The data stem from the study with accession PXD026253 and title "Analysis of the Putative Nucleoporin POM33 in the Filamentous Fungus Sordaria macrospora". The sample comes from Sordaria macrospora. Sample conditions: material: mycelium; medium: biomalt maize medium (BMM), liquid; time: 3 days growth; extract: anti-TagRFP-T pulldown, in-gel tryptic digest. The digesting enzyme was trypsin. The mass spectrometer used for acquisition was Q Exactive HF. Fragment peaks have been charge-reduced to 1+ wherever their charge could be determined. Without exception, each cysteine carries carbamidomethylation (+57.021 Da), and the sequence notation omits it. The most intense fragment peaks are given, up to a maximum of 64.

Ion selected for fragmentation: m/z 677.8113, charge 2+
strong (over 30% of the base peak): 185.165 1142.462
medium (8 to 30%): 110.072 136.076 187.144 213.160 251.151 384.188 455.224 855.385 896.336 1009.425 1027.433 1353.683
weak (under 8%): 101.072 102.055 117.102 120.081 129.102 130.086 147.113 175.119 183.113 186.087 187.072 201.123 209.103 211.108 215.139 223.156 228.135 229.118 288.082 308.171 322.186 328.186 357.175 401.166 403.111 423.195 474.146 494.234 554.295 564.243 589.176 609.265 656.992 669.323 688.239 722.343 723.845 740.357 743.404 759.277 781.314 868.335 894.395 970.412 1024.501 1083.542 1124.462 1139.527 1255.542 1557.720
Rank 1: VIDGDDADVAHID (prob. 99%)
Elemental formula: C56H87N15O24
Calculated mass: 1353.6048 Da
Mass error: +2.4 ppm
Explained intensity: 68%
Cleavage: one end was not made by the enzyme
Fragment assignments:
110.072: immonium H
185.165: a(2)
187.072: internal DA
209.103: internal AH
213.160: b(2)
223.156: internal HI-CO
229.118: y(2)-H2O
251.151: internal HI
288.082: internal DGD
308.171: internal VAH
322.186: internal AHI
328.186: b(3)
357.175: internal ADVA
384.188: y(3)
401.166: internal IDGD
403.111: internal DGDD
455.224: y(4)
554.295: y(5)
669.323: y(6)
722.343: y(7)-H2O
740.357: y(7)
855.385: y(8)
970.412: y(9)
1009.425: y(10)-H2O
1027.433: y(10)
1142.462: y(11)
1255.542: y(12)